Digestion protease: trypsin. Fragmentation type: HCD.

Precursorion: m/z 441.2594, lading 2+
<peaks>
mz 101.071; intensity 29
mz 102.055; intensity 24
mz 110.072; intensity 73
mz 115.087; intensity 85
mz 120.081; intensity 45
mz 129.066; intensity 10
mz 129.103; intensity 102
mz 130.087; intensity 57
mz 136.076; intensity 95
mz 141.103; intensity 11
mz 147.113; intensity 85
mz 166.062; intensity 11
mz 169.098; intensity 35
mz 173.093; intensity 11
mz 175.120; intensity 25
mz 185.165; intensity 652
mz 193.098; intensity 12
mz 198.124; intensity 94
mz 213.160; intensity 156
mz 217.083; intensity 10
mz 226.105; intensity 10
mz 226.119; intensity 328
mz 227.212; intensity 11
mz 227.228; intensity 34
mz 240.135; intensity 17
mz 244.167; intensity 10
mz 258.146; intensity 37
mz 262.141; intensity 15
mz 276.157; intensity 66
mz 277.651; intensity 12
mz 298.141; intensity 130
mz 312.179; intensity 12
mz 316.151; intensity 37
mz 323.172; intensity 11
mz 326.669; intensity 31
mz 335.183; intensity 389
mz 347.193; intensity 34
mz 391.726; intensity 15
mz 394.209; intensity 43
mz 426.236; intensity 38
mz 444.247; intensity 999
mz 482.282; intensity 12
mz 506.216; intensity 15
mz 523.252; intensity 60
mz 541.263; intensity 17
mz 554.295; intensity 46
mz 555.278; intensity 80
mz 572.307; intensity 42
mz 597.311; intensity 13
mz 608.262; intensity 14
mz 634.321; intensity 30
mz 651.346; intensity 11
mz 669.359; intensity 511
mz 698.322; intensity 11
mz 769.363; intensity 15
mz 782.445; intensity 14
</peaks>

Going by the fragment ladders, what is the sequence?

The precursor has m/z 441.2594 and charge 2+, which gives a neutral mass of 880.504 Da.

y series, C-terminal end first, starting from the mass of water plus a proton (19.018):
y1 147.113: +128.095 = K
y2 276.157: +129.044 = E
y3 347.193: +71.036 = A
y4 444.247: +97.054 = P
y5 572.307: +128.060 = Q
y6 669.359: +97.052 = P
y7 782.445: +113.086 = L/I
Step from the last y ion to MH+: 99.07 = V

VLPQPAEK matches; calculated mass 880.502 Da. The mass differences alone cannot distinguish L from I.

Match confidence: 0.99
Interpreted peaks: 101.071 immonium Q | 102.055 immonium E | 129.103 y1-H2O | 130.087 y1-NH3 | 141.103 internal PA-CO | 147.113 y1 | 169.098 internal PA | 185.165 a2 | 198.124 internal PQ-CO | 213.160 b2 | 226.119 internal PQ | 258.146 y2-H2O | 276.157 y2 | 277.651 y5-H2O 2+ | 298.141 internal PAE | 323.172 internal PQP | 326.669 y6-NH3 2+ | 335.183 y6 2+ | 347.193 y3 | 391.726 y7 2+ | 394.209 internal PQPA | 426.236 y4-H2O | 444.247 y4 | 523.252 internal PQPAE | 554.295 y5-H2O | 555.278 y5-NH3 | 572.307 y5 | 651.346 y6-H2O | 669.359 y6 | 782.445 y7